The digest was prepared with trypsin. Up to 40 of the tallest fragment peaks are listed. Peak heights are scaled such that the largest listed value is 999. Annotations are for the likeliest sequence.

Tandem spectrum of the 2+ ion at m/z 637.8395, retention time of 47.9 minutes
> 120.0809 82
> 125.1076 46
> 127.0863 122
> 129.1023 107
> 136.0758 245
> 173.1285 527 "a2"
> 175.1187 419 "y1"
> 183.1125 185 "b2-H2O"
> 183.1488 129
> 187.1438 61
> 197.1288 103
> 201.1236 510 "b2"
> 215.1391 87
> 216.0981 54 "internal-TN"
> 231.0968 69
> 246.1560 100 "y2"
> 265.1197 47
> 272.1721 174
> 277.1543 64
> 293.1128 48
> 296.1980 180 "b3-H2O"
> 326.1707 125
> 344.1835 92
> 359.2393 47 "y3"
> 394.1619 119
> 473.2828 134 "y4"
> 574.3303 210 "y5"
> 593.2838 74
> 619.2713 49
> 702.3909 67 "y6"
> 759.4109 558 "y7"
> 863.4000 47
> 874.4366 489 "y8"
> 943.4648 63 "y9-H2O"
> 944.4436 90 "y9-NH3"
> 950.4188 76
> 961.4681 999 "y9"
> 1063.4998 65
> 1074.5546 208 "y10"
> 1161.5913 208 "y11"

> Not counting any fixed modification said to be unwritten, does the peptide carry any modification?
No, nothing to report.

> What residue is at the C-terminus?
The residue is arginine (R).

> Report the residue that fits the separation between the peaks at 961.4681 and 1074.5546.
The gap comes to 113.0865. The residue that fits is leucine or isoleucine (L/I), residue mass 113.0841.

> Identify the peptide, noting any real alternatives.
  LSLSDGQTNLAR: secure

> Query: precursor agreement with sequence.
The expected m/z is 637.8386, making the error +1.4 ppm.

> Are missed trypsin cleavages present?
Zero.